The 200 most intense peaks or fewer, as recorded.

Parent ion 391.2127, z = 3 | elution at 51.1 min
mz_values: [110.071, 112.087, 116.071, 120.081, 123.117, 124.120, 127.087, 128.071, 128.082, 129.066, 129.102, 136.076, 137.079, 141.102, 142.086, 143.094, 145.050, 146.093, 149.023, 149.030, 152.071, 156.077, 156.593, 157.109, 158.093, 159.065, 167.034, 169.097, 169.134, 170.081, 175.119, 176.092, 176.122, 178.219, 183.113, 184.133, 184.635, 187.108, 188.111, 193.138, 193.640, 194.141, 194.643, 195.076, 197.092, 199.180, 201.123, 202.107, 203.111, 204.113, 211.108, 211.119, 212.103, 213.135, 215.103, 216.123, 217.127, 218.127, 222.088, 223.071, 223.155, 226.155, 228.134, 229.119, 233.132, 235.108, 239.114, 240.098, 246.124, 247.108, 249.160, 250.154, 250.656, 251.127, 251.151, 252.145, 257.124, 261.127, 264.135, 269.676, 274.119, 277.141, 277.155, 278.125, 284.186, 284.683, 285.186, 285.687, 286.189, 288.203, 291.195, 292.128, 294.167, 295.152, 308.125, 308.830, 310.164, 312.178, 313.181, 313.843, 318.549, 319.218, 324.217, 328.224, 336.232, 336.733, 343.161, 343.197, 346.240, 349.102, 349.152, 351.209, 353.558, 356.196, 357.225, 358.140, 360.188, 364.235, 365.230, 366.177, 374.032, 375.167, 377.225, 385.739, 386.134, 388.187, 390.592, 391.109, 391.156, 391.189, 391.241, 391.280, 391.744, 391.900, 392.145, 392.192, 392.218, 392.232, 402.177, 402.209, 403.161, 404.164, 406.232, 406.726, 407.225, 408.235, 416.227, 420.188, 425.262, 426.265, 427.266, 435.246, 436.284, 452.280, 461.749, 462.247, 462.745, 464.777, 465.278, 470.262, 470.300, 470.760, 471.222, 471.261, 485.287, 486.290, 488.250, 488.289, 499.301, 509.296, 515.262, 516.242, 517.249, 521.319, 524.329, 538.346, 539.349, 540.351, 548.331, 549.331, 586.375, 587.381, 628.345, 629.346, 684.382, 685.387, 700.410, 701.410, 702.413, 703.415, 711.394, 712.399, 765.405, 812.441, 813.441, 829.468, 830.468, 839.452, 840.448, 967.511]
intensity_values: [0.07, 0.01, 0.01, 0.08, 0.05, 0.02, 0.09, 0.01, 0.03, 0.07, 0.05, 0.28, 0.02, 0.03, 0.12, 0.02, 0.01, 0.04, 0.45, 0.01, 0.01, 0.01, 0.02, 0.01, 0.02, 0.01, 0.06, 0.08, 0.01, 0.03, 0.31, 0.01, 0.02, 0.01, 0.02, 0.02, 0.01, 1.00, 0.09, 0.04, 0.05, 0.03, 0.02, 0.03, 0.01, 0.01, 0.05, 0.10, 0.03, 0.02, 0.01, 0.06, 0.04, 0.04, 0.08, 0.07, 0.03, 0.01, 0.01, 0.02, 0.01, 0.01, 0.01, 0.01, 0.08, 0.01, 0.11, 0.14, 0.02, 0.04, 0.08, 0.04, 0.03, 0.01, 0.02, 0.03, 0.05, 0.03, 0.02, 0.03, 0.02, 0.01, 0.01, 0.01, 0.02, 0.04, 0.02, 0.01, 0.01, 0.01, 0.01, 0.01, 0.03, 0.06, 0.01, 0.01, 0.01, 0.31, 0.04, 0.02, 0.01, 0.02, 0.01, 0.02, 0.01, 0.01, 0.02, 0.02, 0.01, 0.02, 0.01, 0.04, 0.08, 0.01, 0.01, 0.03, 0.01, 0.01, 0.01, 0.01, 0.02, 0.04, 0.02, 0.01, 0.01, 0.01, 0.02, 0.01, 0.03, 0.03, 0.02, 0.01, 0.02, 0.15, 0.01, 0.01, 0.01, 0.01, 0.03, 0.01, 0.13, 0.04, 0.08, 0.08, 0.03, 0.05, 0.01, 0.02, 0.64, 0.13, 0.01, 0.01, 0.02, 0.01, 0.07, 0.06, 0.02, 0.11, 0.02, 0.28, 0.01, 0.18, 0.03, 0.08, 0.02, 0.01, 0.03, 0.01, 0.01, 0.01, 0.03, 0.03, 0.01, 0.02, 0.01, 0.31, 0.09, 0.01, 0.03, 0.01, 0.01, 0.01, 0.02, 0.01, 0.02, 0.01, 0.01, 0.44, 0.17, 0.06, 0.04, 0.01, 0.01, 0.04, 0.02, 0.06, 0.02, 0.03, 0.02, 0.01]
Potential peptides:
#1 DVQQYILHR, probability 99%
PTMs: none
Theoretical neutral mass: 1170.6146 Da
Mass error: +1.5 ppm
Share of listed intensity explained: 50%
Backbone bonds with an ion: 7 of 8
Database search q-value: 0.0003
Protein match: Ankyrin repeat domain-containing protein 50 (ANKRD50, Q9ULJ7)
Residues: 265-273
Protein's organism: Homo sapiens
Identified fragments:
110.071 → imm(H)
112.087 → imm(R-NH3)
136.076 → imm(Y)
137.079 → imm(Y) 13C
156.593 → y2²⁺
157.109 → y1-H2O
158.093 → y1-NH3
175.119 → y1
176.122 → y1 13C
187.108 → a2
188.111 → a2 13C
197.092 → b2-H2O
213.135 → y3²⁺
215.103 → b2
223.155 → internal-LH-CO
228.134 → internal-VQ
249.160 → internal-YI-CO
251.151 → internal-LH
257.124 → internal-QQ
264.135 → internal-QY-CO
269.676 → y4²⁺
277.155 → internal-YI
292.128 → internal-QY
294.167 → y2-H2O
295.152 → y2-NH3
312.178 → y2
313.181 → y2 13C
343.161 → b3
351.209 → y5²⁺
356.196 → internal-VQQ
364.235 → internal-ILH
406.726 → y6-NH3²⁺
407.225 → y6-NH3²⁺ 13C
408.235 → y3-NH3
420.188 → internal-QQY
425.262 → y3
426.265 → y3 13C
427.266 → y3 13C2
471.222 → b4
521.319 → y4-NH3
538.346 → y4
539.349 → y4 13C
540.351 → y4 13C2
684.382 → y5-NH3
685.387 → y5-NH3 13C
701.410 → y5
702.413 → y5 13C
703.415 → y5 13C2
812.441 → y6-NH3
813.441 → y6-NH3 13C
829.468 → y6
830.468 → y6 13C

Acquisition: The sample is from Homo sapiens. Experimental condition: extract: HLA-I bound peptides (immunoprecipitation). Sample preparation did not include digestion with a protease. Precursors were fragmented using HCD; instrument: Orbitrap Fusion Lumos.